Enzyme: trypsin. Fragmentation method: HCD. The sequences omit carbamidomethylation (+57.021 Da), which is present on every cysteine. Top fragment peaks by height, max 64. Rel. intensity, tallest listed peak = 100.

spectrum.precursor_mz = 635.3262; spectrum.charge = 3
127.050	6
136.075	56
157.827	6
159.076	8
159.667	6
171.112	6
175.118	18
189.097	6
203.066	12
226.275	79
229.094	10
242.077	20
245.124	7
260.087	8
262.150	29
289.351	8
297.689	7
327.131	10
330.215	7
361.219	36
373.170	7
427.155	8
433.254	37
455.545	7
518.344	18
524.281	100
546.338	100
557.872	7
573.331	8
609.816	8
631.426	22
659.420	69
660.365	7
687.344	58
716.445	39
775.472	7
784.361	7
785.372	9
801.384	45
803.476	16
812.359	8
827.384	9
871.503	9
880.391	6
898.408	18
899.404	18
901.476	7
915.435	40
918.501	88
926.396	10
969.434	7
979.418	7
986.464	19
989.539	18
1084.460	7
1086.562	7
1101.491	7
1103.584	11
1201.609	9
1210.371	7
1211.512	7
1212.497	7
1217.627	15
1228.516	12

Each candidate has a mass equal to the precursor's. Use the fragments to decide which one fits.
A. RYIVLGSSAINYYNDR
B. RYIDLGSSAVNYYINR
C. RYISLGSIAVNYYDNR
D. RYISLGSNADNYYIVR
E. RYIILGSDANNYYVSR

E - RYIILGSDANNYYVSR. Ion types: b and y; matched: 2 for A, 2 for B, 2 for C, 2 for D and 19 for E.

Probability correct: 99%
Peak assignments: imm. Y (136.075) | internal LG (171.112) | y1 (175.118) | internal SD (203.066) | internal NN (229.094) | internal GSD-H2O (242.077) | y2-NH3 (245.124) | internal GSD (260.087) | y2 (262.150) | internal YY (327.131) | b5++ (330.215) | y3 (361.219) | internal LGSD (373.170) | b3 (433.254) | a4 (518.344) | y4 (524.281) | b4 (546.338) | a5 (631.426) | b5 (659.420) | y5 (687.344) | b6 (716.445) | y6-NH3 (784.361) | y6 (801.384) | b7 (803.476) | y7-NH3 (898.408) | y7-NH3 isotope (899.404) | b8-NH3 (901.476) | y7 (915.435) | b8 (918.501) | y8-NH3 (969.434) | y8 (986.464) | b9 (989.539) | y9-NH3 (1084.460) | b10-NH3 (1086.562) | y9 (1101.491) | b10 (1103.584) | b11 (1217.627) | y11-NH3 (1228.516)